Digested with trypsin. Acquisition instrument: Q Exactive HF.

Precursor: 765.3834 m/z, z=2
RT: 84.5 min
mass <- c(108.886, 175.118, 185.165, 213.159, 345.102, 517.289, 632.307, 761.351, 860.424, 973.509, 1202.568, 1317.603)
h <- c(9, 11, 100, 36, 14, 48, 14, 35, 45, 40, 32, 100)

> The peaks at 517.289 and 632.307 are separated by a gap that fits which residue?
Observed 115.018, residue mass 115.027, matched to aspartate (D).

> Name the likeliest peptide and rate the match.
1) IVDGGDIVEDGWVR (prob. 99%)

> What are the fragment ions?
175.118 y1, 185.165 a2, 213.159 b2, 345.102 DGGD internal, 517.289 y4, 632.307 y5, 761.351 y6, 860.424 y7, 973.509 y8, 1202.568 y11, 1317.603 y12